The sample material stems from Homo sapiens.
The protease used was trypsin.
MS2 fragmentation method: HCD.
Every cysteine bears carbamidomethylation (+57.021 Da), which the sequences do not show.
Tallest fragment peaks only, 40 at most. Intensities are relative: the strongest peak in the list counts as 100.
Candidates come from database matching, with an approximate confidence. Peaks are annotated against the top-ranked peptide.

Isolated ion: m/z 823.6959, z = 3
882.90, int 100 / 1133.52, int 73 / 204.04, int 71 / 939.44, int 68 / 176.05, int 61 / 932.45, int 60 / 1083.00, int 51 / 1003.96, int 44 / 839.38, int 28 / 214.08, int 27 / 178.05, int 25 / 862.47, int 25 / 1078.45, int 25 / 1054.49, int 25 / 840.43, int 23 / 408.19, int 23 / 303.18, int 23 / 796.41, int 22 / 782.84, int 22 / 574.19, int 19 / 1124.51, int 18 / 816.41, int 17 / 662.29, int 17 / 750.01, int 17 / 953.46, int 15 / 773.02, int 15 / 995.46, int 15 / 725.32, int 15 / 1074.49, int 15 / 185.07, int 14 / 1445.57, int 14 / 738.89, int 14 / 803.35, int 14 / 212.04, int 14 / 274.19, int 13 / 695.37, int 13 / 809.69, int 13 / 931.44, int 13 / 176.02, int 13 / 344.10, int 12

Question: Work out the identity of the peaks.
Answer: a(1) at 176.05; b(1) at 204.04; b(3)-H2O at 344.10; y(3) at 408.19; b(5)-H2O at 574.19; y(12)^2 at 725.32; y(13)^2 at 782.84; y(7) at 816.41; y(14)^2 at 839.38; y(15)^2 at 882.90; y(16)^2 at 939.44; y(8) at 953.46; y(17)-NH3^2 at 995.46; y(17)^2 at 1003.96; y(18)^2 at 1054.49; y(19)-NH3^2 at 1074.49; y(19)^2 at 1083.00; y(20)-H2O^2 at 1124.51; y(20)^2 at 1133.52

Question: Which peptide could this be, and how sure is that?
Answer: (+43.01)-CTGTELSLDQCAHHGTHITCK
Conf.: fairly high
Close rivals: n/a

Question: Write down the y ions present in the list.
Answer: y3, y7, y8, y12, y13, y14, y15, y16, y17, y18, y19 and y20.

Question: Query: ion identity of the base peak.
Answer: The signal at m/z 882.90 corresponds to y(15)^2, namely the last 15 residues (SLDQCAHHGTHITCK), charge 2+.

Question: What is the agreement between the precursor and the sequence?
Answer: Since the calculated m/z is 823.6950, the error works out to +1.1 ppm.

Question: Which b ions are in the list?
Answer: b1.